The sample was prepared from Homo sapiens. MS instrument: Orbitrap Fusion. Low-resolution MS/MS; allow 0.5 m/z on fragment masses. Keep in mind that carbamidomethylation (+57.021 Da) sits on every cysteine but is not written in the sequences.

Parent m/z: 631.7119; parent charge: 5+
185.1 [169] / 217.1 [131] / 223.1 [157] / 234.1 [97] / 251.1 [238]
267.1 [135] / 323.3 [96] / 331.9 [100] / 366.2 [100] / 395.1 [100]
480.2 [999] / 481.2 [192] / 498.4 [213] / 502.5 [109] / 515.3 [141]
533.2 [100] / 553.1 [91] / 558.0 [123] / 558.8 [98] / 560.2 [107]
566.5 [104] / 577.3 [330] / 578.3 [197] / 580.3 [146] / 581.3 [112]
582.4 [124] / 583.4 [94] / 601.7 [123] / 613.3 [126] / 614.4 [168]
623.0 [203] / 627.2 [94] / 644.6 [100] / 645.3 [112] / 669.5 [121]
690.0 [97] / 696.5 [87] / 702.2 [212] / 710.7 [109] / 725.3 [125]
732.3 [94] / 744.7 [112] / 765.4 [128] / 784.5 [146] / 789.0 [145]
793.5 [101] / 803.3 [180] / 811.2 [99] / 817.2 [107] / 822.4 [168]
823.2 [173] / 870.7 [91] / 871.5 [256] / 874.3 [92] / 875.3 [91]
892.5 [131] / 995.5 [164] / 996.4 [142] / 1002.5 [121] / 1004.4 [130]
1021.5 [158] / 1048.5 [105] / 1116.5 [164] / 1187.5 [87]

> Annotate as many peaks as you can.
533.2 = y4; 669.5 = y5; 784.5 = y6; 871.5 = y7; 1002.5 = y8; 251.1 = b2; 366.2 = b3; 480.2 = b4; 577.3 = b5; 515.3 = y4-H2O; 560.2 = b5-NH3; 223.1 = a2; 481.2 = b4 13C

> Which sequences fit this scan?
* LHDNPLTDENK(+8.01)EHEADTANMSDK(+8.01)ELK(+8.01)K(+8.01), 0.99